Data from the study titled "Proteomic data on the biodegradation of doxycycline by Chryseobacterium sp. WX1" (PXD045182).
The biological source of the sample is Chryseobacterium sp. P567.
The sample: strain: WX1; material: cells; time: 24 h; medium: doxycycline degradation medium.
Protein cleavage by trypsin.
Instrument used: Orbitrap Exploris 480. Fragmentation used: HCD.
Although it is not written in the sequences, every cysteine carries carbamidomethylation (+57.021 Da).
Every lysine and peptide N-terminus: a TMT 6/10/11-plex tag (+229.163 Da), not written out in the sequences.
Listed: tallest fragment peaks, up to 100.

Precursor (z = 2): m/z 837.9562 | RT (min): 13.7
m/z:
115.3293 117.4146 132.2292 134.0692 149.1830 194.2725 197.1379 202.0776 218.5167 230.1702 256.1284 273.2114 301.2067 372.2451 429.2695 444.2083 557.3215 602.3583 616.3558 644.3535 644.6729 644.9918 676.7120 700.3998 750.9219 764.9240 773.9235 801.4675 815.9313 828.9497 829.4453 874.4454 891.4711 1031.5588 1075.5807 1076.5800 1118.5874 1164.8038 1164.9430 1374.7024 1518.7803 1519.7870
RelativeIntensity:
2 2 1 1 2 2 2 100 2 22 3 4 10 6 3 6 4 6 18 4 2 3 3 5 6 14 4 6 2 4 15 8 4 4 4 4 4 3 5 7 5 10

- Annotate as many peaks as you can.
  y4 444.2083
y5 +K 801.4675
y7 +TE 1031.5588
y8 +S 1118.5874
y11 +AGQ 1374.7024
b1 +A 301.2067
b2 +A 372.2451
b3 +G 429.2695
b4 +Q 557.3215
b5 +S 644.3535
b7 +TE 874.4454
b8^2+ +K 616.3558
b10^2+ +PA 700.3998
b11^2+ +E 764.9240
a1 273.2114
p-H2O^2+ 828.9497
p-NH3^2+ 829.4453
intact tag 230.1702

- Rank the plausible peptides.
  AAGQSTEKPAEQ
Confidence: 0.99

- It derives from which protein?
  Dihydrolipoamide acetyltransferase component of pyruvate dehydrogenase complex (EU348_21620, A0A411DTF4, Chryseobacterium indologenes), residues 211 to 222.